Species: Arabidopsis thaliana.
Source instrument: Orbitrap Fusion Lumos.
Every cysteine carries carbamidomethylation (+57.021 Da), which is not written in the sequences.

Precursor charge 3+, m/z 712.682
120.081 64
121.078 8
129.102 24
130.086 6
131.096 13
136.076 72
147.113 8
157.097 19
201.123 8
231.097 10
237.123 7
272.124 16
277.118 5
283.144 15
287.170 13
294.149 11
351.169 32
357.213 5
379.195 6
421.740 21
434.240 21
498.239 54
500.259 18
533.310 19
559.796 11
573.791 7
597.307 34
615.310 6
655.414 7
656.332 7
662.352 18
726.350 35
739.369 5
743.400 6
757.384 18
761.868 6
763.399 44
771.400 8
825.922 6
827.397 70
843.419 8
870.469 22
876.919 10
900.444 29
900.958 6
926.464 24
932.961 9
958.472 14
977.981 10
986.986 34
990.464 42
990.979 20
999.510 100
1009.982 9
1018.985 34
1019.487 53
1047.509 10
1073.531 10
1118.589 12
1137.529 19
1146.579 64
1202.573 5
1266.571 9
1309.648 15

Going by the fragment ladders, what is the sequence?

Precursor m/z 712.682, charge 3+, neutral mass 2135.024 Da.

y ladder, starting at 19.018 for water plus a proton, read from the C-terminus:
y1 147.113: +128.095 = K
y2 294.149: +147.036 = M(+15.99)
y3 351.169: +57.020 = G
y4 498.239: +147.070 = F
y5 597.307: +99.068 = V
y6 726.350: +129.043 = E
y7 827.397: +101.047 = T
y8 990.464: +163.067 = Y
y9 1137.529: +147.065 = F
y10 1266.571: +129.042 = E
Remainder from the last y ion to MH+: 869.46 = a gap (residues unknown)

b-ion ladder, read starting at the N-terminus, from a single proton (1.007):
b ion 157.097: +156.090 = tentatively R, or G + V, order unknown
b ion 272.124: +115.027 = D
b ion 656.332: +384.208 = a gap (residues unknown)
b ion 757.384: +101.052 = T
b ion 870.469: +113.085 = L/I
b ion 999.510: +129.041 = E
b ion 1146.579: +147.069 = F
b ion 1309.648: +163.069 = Y

Sequence with mass gaps: (156.090 Da)D(384.208 Da)TLEFYTEVFGM(+15.99)K. L stands for leucine or isoleucine, which have the same mass.

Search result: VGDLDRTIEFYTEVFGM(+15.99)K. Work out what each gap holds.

Gap 156.090 -> VG (156.090)
Gap 384.208 -> LDR (384.212)
Its calculated mass is 2135.025 Da, and the precursor gives 2135.024.

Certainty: 99%
Matched peaks: y1 at 147.113, y2 at 294.149, y3 at 351.169, y4 at 498.239, y5 at 597.307, y6 at 726.350, y7 at 827.397, y8 at 990.464, y9 at 1137.529, y10 at 1266.571, y15++ at 932.961, y17++ at 1018.985, b2 at 157.097, b3 at 272.124, b6 at 656.332, b7 at 757.384, b7++ at 379.195, b8 at 870.469, b9 at 999.510, b9++ at 500.259, b10 at 1146.579, b10++ at 573.791, b11 at 1309.648, y1-NH3 at 130.086, y3-CH4SO at 287.170, y4-CH4SO at 434.240, y5-CH4SO at 533.310, y6-CH4SO at 662.352, y7-CH4SO at 763.399, y8-CH4SO at 926.464, y9-CH4SO at 1073.531, y10-CH4SO at 1202.573, y15-CH4SO++ at 900.958, y17-CH4SO++ at 986.986, y17-H2O++ at 1009.982, b7-H2O at 739.369, a2 at 129.102, a10 at 1118.589, int TE at 231.097, int EF at 277.118, imm F at 120.081, imm Y at 136.076, y17++ isotope at 1019.487